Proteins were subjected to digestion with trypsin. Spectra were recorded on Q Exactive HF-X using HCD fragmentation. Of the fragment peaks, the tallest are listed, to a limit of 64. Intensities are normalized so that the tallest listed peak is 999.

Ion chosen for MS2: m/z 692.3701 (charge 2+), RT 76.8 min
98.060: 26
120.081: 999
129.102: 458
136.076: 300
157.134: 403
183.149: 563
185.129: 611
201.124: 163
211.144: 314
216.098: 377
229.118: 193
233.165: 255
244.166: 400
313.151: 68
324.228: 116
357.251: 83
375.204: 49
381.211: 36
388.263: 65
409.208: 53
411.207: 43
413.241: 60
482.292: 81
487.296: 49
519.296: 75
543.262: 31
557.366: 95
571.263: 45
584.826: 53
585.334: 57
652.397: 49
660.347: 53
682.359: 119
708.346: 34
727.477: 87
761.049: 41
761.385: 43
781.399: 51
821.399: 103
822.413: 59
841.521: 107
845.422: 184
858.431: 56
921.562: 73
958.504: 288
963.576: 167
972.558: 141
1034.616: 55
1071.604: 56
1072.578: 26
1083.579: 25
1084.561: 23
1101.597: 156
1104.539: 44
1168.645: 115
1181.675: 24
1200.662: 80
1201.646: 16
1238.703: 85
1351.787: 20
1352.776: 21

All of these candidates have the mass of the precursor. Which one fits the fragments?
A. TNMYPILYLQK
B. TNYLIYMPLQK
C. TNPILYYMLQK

TNPILYYMLQK, labeled C. Matched b and y ions by option: 5 for A, 4 for B and 8 for C.

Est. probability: 0.99
Matched peaks:
| m/z | ion |
|---|---|
| 519.296 | y4 |
| 682.359 | y5 |
| 845.422 | y6 |
| 958.504 | y7 |
| 1168.645 | y9 |
| 584.826 | y9++ |
| 216.098 | b2 |
| 313.151 | b3 |
| 129.102 | y1-H2O |
| 409.208 | b4-NH3 |
| 324.228 | PIL internal |
| 571.263 | LYYM internal |
| 781.399 | PILYYM internal |
| 136.076 | Y immonium |
Probable second peptide in the scan: ALVEMNGISLLPK (2+), giving b2 185.129, y2 244.166, y3 357.251, b4 413.241, y5 557.366, y7 727.477, y9 972.558, y10 1101.597, y11 1200.662